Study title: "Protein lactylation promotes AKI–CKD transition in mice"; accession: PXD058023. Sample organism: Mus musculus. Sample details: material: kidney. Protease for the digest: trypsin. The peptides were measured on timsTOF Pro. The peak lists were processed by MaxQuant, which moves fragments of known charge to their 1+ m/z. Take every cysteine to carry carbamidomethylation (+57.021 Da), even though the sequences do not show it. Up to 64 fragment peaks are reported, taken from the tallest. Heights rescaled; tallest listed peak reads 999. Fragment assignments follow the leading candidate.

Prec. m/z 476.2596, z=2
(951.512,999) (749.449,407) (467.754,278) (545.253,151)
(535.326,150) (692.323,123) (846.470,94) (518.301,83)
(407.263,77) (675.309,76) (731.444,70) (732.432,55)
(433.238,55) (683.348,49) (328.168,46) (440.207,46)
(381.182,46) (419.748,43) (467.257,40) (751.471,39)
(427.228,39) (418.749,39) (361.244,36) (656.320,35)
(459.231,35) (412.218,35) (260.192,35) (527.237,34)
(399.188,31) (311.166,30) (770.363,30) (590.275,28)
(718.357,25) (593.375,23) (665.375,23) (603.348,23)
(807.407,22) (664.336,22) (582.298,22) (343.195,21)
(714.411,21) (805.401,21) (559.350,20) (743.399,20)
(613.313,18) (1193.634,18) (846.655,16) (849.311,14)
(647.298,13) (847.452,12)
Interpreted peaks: 260.192 y2 +LK, 407.263 y3 +F, 535.326 y4 +Q, 749.449 y5 +K(hib), 418.749 y6²⁺ +S, 545.253 b4, 692.323 b5 +F, 805.401 b6 +L, 518.301 y4-NH3, 732.432 y5-NH3, 399.188 b3-H2O, 527.237 b4-H2O, 675.309 b5-NH3, 467.257 precursor-H2O²⁺, 467.754 precursor-NH3²⁺, 951.512 precursor, 343.195 int K(hib)Q, 603.348 int K(hib)QFL
Candidate: DSK(hib)QFLK
Match confidence: 0.90
Also possible: nothing close
PTMs: hydroxyisobutyrylation on K3; Monoisotopic mass: 950.5073 Da; Explained intensity: 72%; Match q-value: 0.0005; Source protein: Cyclic GMP-AMP phosphodiesterase SMPDL3A (Smpdl3a, P70158); Residues: 396-402; Taxon: Mus musculus; Order not fixed by the main ion series: none